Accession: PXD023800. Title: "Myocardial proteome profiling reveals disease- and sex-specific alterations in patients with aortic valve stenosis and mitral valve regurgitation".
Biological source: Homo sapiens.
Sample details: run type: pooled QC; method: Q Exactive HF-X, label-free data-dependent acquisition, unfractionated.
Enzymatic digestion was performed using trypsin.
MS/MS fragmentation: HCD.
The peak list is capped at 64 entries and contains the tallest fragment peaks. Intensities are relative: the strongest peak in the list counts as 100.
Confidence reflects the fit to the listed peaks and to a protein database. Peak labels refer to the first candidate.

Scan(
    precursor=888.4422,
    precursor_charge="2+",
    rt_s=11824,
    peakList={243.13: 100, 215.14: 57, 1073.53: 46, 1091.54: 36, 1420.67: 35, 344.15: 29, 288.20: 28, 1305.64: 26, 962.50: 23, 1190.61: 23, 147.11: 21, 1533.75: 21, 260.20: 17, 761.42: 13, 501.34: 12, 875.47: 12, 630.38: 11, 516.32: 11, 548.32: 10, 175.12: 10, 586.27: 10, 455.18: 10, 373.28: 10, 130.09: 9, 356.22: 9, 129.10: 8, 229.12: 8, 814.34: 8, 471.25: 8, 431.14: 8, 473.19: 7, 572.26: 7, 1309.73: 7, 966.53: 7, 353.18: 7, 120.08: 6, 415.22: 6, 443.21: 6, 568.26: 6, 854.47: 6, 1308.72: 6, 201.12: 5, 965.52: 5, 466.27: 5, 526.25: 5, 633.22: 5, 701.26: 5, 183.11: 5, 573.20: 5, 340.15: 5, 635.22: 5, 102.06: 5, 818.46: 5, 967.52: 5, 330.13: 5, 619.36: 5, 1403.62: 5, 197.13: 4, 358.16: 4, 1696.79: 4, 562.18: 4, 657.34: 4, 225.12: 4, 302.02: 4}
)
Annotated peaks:
| m/z | ion |
|---|---|
| 102.06 | immonium E |
| 129.10 | y1-H2O |
| 130.09 | y1-NH3 |
| 147.11 | y1 |
| 201.12 | int(LD-CO) |
| 215.14 | a2 |
| 225.12 | b2-H2O |
| 229.12 | int(LD) |
| 243.13 | b2 |
| 260.20 | y2 |
| 330.13 | int(DDV) |
| 340.15 | int(ELD-H2O) |
| 344.15 | int(LDD) |
| 356.22 | b3 |
| 358.16 | int(ELD) |
| 373.28 | y3 |
| 443.21 | int(LDDV) |
| 471.25 | b4 |
| 473.19 | int(ELDD) |
| 501.34 | y4 |
| 568.26 | b5-H2O |
| 586.27 | b5 |
| 630.38 | y5 |
| 761.42 | y6 |
| 875.47 | y7 |
| 962.50 | y8 |
| 1073.53 | y9-H2O |
| 1091.54 | y9 |
| 1190.61 | y10 |
| 1305.64 | y11 |
| 1420.67 | y12 |
| 1533.75 | y13 |
Peptide call: LELDDVT(+27.99)SNMEQIIK (confidence 90%)
Precursor error: +2.2 ppm
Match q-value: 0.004
Order not fixed by the main ion series: L1-E2